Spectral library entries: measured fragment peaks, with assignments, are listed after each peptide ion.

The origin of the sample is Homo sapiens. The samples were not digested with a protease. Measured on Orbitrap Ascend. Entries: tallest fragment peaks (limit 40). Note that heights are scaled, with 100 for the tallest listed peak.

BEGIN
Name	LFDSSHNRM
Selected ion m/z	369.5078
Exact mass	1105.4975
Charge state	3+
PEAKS
(110.07 4) [imm. H]
(114.09 7)
(119.09 4)
(129.10 7)
(136.08 3)
(137.10 4)
(150.04 3)
(155.11 7)
(211.13 8)
(217.10 3)
(225.10 3)
(229.14 100)
(233.16 2) [a(2)]
(235.11 3)
(239.15 19)
(240.12 4)
(263.10 2)
(270.08 2)
(297.08 7)
(300.06 4)
(306.16 2) [y(2)]
(310.18 2)
(322.65 5) [y(5)^2]
(334.14 4)
(352.16 17)
(352.18 3)
(352.21 4)
(366.17 3) [y(6)^2]
(420.20 7) [y(3)]
(424.18 2)
(426.22 3)
(497.22 2) [y(8)^2]
(532.24 2) [b(5)-18]
(557.26 18) [y(4)]
(563.10 9)
(644.29 6) [y(5)]
(731.33 6) [y(6)]
(846.35 6) [y(7)]
(966.69 3)
(1025.68 3)
END
Match confidence: secure

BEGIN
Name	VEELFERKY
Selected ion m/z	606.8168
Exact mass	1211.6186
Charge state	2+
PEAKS
(120.08 2) [imm. F]
(129.10 1)
(136.08 2) [imm. Y]
(183.11 1)
(201.12 22) [a(2)]
(215.14 2)
(229.12 18) [b(2)]
(241.08 1) [int. EE-18]
(259.09 2) [int. EE]
(310.18 1) [y(2)]
(358.16 11) [b(3)]
(414.25 2) [int. ERK]
(466.28 7) [y(3)]
(471.25 2) [b(4)]
(561.31 4) [int. FERK]
(595.32 8) [y(4)]
(674.40 3)
(742.39 29) [y(5)]
(803.44 6)
(855.47 26) [y(6)]
(903.46 2) [b(7)]
(932.48 2)
(966.50 15) [y(7)-18]
(984.52 57) [y(7)]
(1031.56 3) [b(8)]
(1049.57 7)
(1077.54 1)
(1095.55 11) [y(8)-18]
(1113.56 30) [y(8)]
(1176.60 3)
(1194.61 3)
(1212.63 100) [parent]
END
Match confidence: secure

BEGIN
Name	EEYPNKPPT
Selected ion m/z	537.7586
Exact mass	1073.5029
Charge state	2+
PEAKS
(110.07 6)
(122.08 8)
(129.10 10)
(136.08 33) [imm. Y]
(149.04 13)
(152.06 13)
(173.09 11)
(184.07 11)
(201.09 10)
(213.09 7)
(217.12 9) [y(2)]
(231.10 18) [a(2)]
(241.08 10) [b(2)-18]
(259.09 14) [b(2)]
(282.05 29)
(283.05 14)
(299.06 8)
(311.15 13)
(314.17 44) [y(3)]
(340.20 7) [int. PNK]
(397.19 9)
(408.72 11) [y(7)^2]
(415.04 7)
(417.04 12)
(419.16 9)
(488.77 10)
(492.25 12)
(504.10 9)
(561.09 54)
(599.12 13)
(653.36 100) [y(6)]
(716.35 18)
(773.39 9)
(774.40 27)
(816.42 10) [y(7)]
(831.07 17)
(855.33 7)
(873.46 11)
(926.37 8)
(1073.58 14)
END
Match confidence: secure